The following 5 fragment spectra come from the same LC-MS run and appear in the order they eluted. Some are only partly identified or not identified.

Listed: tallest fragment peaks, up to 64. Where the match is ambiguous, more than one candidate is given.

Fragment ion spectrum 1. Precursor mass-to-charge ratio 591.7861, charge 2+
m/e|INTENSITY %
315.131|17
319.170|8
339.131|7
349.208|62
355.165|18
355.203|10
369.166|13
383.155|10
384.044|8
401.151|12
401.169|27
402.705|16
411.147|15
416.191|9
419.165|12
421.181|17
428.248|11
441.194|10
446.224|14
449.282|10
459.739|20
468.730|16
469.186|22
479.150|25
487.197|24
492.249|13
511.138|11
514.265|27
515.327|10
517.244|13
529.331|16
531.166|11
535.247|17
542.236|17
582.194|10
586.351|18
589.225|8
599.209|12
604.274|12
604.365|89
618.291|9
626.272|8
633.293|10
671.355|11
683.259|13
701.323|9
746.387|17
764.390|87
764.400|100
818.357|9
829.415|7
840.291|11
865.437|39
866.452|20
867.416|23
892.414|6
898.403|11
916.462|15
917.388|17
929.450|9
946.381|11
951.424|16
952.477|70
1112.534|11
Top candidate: ETSTC[+57.0215]GVVTTK (almost certain)
Explained peaks:
349.208 y3
401.169 b4-H2O
529.331 y5-H2O
586.351 y6-H2O
604.365 y6
746.387 y7-H2O
764.400 y7
865.437 y8
952.477 y9

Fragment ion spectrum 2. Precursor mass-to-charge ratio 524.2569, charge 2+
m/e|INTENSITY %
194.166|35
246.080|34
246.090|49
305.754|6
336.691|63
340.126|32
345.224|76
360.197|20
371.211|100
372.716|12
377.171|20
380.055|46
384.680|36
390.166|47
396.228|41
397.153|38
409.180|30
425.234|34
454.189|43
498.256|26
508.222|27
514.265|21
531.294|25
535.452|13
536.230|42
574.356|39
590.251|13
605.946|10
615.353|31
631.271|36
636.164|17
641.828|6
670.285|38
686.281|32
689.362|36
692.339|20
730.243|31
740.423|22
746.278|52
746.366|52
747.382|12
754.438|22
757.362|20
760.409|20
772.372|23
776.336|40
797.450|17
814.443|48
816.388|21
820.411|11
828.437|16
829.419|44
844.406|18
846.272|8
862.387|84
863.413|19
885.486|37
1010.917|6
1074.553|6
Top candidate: SVDGSANEIR (more likely than not)
Explained peaks:
514.265 y4-NH3
531.294 y4
631.271 b7
689.362 y6
746.366 y7

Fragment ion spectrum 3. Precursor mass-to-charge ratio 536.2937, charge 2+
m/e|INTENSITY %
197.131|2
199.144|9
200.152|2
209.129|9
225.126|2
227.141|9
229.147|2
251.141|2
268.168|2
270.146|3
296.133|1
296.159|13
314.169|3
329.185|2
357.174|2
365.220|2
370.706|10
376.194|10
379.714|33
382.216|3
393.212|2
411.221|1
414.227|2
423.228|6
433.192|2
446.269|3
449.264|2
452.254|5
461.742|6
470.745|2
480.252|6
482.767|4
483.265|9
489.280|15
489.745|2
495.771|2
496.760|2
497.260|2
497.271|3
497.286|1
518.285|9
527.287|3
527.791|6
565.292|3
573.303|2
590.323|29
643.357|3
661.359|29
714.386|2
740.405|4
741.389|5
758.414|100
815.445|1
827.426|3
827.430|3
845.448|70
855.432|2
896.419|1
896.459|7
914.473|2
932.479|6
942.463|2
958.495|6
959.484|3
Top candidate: not identified

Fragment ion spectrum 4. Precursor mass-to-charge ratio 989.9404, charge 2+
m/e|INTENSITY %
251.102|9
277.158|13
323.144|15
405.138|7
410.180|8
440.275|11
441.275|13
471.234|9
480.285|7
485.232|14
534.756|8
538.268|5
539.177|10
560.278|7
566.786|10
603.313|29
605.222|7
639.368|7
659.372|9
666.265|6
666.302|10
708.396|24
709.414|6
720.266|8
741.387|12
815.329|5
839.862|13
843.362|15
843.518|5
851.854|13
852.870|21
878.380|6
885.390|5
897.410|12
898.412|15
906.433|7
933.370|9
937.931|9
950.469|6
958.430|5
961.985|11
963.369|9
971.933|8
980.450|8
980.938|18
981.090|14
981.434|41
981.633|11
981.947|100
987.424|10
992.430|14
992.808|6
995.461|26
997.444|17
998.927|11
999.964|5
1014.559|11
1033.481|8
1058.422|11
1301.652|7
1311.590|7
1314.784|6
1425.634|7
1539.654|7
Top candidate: LYYNDYNEYWDHKR (highly likely)
Explained peaks:
277.158 b2
440.275 y3
538.268 y4-NH3
741.387 y5
815.329 b6-NH3
843.362 y12-NH3++
851.854 y12++
980.938 prec-H2O++
981.434 prec-NH3++
1033.481 y7
1058.422 b8-NH3
1425.634 y10
1539.654 y11

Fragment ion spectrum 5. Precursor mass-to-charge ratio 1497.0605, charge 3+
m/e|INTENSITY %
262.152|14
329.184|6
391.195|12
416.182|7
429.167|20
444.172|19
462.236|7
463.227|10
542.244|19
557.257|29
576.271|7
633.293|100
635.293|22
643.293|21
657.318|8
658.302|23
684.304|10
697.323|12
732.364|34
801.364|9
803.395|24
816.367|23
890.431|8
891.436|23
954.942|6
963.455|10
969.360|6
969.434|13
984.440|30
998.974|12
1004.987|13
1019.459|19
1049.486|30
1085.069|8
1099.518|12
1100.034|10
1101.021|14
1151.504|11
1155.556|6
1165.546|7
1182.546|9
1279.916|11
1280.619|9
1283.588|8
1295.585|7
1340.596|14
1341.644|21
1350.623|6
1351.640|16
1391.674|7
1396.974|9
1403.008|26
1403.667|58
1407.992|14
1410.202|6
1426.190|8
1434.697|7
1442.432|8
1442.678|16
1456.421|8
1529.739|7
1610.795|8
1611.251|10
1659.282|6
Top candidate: no confident match

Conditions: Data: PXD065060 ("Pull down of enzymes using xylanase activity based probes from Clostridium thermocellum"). Taxonomy: Acetivibrio thermocellus DSM 2360. Conditions of this sample: strain: DSM 2360; material: secretome; medium: MTC medium with cellobiose. Digestion: trypsin. Which instrument? timsTOF HT.